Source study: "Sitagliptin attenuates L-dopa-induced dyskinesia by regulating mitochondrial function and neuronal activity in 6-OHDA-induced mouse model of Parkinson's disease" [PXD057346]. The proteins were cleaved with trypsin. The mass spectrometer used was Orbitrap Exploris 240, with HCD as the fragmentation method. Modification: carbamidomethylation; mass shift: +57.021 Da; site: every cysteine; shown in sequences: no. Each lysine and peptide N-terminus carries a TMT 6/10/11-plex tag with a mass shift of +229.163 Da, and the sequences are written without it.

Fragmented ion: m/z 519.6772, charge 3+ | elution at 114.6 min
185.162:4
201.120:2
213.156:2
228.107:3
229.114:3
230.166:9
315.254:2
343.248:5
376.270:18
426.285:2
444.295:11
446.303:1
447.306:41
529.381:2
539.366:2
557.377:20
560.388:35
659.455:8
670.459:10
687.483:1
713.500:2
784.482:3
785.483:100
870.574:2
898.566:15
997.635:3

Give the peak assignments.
{"376.270": "y1 +K", "447.306": "y2 +A", "560.388": "y3 +I", "659.455": "y4 +V", "343.248": "b1 +I", "444.295": "b2 +T", "557.377": "b3 +L", "670.459": "b4 +L", "785.483": "b5 +D", "898.566": "b6 +I", "997.635": "b7 +V", "426.285": "b2-H2O", "539.366": "b3-H2O", "315.254": "a1", "529.381": "a3", "870.574": "a6", "185.162": "int. IV-CO", "201.120": "int. LD-CO", "213.156": "int. IV", "229.114": "int. LD", "230.166": "tag ion"}

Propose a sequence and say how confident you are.
ITLLDIVIAK
Estimated confidence: high, 99%

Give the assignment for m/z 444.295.
You are looking at b2 at m/z 444.295, which corresponds to the first 2 residues (IT), charge 1+.